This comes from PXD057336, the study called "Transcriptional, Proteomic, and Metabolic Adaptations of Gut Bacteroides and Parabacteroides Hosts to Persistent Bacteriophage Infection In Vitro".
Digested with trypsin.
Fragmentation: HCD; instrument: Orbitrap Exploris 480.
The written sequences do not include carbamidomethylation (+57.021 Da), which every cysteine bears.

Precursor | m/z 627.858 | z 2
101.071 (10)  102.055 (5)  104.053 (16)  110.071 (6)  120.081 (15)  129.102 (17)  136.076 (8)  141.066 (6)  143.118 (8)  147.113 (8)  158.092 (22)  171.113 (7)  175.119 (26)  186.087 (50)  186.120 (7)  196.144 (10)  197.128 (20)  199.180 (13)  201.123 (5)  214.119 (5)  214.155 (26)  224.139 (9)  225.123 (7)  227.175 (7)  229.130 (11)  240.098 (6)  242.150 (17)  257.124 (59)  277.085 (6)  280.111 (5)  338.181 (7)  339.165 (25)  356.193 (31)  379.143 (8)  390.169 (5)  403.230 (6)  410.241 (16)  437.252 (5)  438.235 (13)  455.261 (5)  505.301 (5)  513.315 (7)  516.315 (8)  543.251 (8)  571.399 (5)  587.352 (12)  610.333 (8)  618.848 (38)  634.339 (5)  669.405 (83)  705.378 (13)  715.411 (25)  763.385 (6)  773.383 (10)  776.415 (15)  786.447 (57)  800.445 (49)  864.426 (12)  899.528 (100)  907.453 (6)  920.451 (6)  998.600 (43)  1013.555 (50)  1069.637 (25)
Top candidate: NAAVLAQALIDR, probability 90%
PTMs: none | Formula: C54H95N17O17 | Monoisotopic mass: 1253.7092 Da | Bond coverage: 9 of 11 | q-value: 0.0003 | Order taken from the database: N1-A2, I10-D11
Explained peaks:
* 175.119 = y1
* 403.230 = y3
* 516.315 = y4
* 587.352 = y5
* 715.411 = y6
* 786.447 = y7
* 899.528 = y8
* 998.600 = y9
* 1069.637 = y10
* 186.087 = b2
* 257.124 = b3
* 356.193 = b4
* 240.098 = b3-NH3
* 338.181 = b4-H2O
* 339.165 = b4-NH3
* 158.092 = a2
* 229.130 = a3
* 143.118 = int AV-CO
* 171.113 = int AV
* 199.180 = int LI-CO
* 227.175 = int LI
* 242.150 = int AAV
* 101.071 = Imm-Q